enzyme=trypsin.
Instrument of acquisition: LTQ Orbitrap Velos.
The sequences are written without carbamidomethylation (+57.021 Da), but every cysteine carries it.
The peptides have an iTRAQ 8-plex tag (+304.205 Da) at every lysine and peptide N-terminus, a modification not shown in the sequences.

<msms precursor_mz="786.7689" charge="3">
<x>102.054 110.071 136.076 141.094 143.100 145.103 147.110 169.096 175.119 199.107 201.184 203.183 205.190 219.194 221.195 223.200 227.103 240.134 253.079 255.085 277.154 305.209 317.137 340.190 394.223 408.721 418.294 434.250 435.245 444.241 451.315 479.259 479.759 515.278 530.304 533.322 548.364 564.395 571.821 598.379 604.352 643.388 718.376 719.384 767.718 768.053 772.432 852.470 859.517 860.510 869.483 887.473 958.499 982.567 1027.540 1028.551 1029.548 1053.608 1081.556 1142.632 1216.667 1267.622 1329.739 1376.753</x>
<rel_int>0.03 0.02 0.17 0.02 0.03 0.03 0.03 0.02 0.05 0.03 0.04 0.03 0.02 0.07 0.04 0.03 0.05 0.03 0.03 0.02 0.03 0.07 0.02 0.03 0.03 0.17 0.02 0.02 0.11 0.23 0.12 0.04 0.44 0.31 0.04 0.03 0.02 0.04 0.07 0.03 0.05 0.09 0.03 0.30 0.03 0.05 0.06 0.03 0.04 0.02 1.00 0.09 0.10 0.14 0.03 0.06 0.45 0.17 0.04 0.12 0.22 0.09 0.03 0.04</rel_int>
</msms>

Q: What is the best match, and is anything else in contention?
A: EVADPAAAIYAIPELANLGR, confident

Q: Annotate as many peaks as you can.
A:
- 175.119: y1
- 530.304: y5
- 643.388: y6
- 772.432: y7
- 869.483: y8
- 435.245: y8(2+)
- 982.567: y9
- 1053.608: y10
- 1216.667: y11
- 1329.739: y12
- 434.250: b1
- 533.322: b2
- 604.352: b3
- 719.384: b4
- 887.473: b6
- 958.499: b7
- 1029.548: b8
- 1142.632: b9
- 1376.753: b11
- 169.096: internal PA
- 199.107: internal PE-CO
- 227.103: internal PE
- 240.134: internal PAA
- 277.154: internal IY
- 102.054: Imm-E
- 136.076: Imm-Y

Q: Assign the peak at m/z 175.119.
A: Ion: y1. m/z: 175.119. Corresponds to the last residue (R), charge 1+.

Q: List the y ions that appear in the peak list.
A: y1, y5, y6, y7, y8, y9, y10, y11 and y12.

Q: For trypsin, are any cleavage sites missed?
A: Count: 0.

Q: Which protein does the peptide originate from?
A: Coatomer subunit gamma (PTTT1_LOCUS44944, A0A8J9SFI7), residues 1 to 20.